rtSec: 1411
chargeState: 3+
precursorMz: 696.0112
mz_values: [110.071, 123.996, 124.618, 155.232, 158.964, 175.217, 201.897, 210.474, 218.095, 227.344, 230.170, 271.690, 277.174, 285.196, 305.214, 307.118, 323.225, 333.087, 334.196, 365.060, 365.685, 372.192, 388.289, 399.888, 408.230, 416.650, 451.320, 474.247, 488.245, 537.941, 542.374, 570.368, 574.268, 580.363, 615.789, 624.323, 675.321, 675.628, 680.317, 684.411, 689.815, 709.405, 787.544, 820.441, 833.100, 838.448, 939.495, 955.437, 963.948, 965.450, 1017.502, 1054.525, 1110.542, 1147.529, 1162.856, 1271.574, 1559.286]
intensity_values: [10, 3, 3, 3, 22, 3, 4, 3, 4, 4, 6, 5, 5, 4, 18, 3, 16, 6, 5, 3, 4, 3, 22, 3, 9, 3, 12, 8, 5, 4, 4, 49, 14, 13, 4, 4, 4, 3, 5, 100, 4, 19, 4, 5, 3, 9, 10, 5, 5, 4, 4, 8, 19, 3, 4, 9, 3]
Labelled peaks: y1 (451.320) | y2 (580.363) | y3 (709.405) | y4 (838.448) | y5 (939.495) | y6 (1054.525) | y8 (1271.574) | b2 (570.368) | b3 (684.411) | b4²⁺ (408.230) | b5²⁺ (488.245) | b7 (1147.529) | b7²⁺ (574.268) | y4-H2O (820.441) | b2-NH3²⁺ (277.174) | b3-NH3²⁺ (334.196) | b8-H2O²⁺ (615.789) | a2 (542.374) | C[+57.0215]GD internal (333.087) | imm H (110.071) | whole tag (305.214)
ID: K[+304.2071]HNMC[+57.0215]GDTEEEK[+304.2071] [very likely]
Mods: a TMTpro tag on K1, carbamidomethylation on C5 and a TMTpro tag on K12
Molecular formula: C73[13C]14H142N20[15N]4O30S2
Monoisotopic mass: 2085.0116 Da
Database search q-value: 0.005
Taxon: Rattus norvegicus
Measured neutral mass: 2085.012 Da
Residues the ladder does not order: K1-H2

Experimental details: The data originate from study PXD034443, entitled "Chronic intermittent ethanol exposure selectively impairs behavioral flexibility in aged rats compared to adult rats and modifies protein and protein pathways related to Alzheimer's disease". Species of origin: Rattus norvegicus. Experimental condition: material: hippocampus; time: aged (70 weeks old at start); tmt mix: ethanol gavage and water gavage rats; fraction: 13. Cleavage enzyme: trypsin. Instrument of acquisition: Q Exactive HF.